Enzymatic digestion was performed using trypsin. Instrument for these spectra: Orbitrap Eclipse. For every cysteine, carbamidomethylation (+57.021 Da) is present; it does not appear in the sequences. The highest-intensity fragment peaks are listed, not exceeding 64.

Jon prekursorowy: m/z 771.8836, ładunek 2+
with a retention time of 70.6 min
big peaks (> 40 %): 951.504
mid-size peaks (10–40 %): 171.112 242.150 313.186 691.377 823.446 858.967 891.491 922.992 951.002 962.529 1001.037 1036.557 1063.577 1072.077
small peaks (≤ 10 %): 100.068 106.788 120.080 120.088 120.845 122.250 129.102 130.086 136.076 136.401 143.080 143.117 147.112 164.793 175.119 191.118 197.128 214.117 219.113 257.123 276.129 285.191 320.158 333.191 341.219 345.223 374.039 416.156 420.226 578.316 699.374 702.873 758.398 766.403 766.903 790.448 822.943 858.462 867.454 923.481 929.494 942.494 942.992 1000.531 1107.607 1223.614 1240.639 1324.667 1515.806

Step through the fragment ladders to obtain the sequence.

The 2+ precursor at m/z 771.8836 corresponds to a neutral mass of 1541.753 Da.

y ions: C-terminus first, starting mass water plus a proton (19.018):
y1 147.112: +128.094 = K
y2 333.191: +186.079 = W
y3 420.226: +87.035 = S
y? 691.377: +271.151 = residues not identified by this step
y? 790.448: +99.071 = V
y? 891.491: +101.043 = T
y? 962.529: +71.038 = A
y? 1063.577: +101.048 = T
y? 1223.614: +160.037 = C(+57.02)
y? 1324.667: +101.053 = T
The gap from the last y ion to the whole peptide (MH+) is 218.09, which corresponds to perhaps A + F (order unknown)

b series, N-terminal residue first, counted from a proton (1.007):
b2 219.113: +218.106 = perhaps A + F (order unknown)
b3 320.158: +101.045 = T

What the steps support is <gap 218.106>TCTATV<gap 271.151>SWK; they leave the rest open.

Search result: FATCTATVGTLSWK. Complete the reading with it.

Gap 218.106 -> FA (218.106)
Gap 271.151 -> GTL (271.153)
Its calculated mass is 1541.755 Da, and the precursor gives 1541.753.

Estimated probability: 0.99
Assignments: 120.08 [immonium F], 129.10 [y1-H2O], 130.09 [y1-NH3], 147.11 [y1], 191.12 [a2], 219.11 [b2], 320.16 [b3], 333.19 [y2], 420.23 [y3], 691.38 [y6], 790.45 [y7], 891.49 [y8], 962.53 [y9], 1063.58 [y10], 1223.61 [y11], 1324.67 [y12]
Probable co-eluting peptide: VAAAVGQALQFTATQRPAGEIGR (3+, m/z 771.42): 171.11 [b2], 175.12 [y1], 242.15 [b3], 313.19 [b4], 345.22 [y3], 699.37 [y7]